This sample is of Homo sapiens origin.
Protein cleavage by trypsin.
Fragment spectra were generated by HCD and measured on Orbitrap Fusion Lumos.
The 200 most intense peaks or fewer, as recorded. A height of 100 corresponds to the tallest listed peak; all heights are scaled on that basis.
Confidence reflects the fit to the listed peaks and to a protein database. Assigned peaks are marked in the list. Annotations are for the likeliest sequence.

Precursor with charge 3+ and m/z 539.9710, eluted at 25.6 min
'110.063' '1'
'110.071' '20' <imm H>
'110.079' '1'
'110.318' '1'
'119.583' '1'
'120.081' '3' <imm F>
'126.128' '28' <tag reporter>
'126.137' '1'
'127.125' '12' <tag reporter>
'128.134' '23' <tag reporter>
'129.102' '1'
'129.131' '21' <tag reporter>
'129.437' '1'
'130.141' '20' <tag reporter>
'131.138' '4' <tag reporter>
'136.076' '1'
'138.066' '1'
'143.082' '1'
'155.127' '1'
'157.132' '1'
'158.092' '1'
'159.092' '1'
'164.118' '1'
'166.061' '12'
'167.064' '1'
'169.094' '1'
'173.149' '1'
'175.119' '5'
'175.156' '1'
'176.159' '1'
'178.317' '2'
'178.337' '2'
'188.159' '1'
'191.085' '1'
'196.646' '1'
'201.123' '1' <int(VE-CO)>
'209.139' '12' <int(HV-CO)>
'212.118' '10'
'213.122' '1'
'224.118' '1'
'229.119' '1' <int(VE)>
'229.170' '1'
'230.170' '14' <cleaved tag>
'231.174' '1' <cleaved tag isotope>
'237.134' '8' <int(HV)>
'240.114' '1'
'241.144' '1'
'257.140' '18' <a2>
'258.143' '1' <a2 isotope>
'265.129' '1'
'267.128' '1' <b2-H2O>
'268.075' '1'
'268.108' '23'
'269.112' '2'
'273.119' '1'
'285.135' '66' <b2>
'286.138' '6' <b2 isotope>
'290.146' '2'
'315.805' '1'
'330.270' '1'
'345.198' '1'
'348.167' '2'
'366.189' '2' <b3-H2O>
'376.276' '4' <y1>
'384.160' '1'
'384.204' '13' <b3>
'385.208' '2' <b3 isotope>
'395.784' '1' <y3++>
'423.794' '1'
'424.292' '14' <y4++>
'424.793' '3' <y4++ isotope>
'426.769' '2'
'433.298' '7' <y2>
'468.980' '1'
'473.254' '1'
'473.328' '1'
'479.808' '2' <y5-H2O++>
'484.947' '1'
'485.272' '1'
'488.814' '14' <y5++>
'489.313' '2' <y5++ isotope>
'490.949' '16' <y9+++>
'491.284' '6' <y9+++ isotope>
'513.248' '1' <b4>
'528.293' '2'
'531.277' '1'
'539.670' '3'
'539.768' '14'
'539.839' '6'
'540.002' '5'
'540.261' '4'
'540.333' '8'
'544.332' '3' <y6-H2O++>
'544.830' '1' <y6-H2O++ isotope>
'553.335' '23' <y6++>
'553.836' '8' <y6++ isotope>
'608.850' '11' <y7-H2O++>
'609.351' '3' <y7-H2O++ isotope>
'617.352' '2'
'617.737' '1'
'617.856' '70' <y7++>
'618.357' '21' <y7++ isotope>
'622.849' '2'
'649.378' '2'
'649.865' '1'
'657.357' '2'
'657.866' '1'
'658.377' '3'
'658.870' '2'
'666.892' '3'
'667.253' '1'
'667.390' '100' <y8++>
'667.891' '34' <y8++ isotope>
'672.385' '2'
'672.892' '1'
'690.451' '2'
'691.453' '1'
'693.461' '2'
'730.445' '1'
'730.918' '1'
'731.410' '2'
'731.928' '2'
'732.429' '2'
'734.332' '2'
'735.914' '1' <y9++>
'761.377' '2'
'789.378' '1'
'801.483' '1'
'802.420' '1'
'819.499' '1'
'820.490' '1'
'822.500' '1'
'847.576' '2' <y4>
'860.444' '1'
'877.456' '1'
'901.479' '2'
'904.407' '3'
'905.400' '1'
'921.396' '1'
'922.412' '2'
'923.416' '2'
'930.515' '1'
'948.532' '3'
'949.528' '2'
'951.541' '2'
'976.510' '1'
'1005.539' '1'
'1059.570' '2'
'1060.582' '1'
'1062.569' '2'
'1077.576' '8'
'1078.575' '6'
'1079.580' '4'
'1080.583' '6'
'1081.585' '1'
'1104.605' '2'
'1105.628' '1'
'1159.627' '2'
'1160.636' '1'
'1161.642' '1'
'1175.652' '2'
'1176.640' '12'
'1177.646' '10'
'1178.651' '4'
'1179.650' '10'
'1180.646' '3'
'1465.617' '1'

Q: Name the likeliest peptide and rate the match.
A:
1) FHVEEEGK(+229.16)GK(+229.16) (confidence 0.99)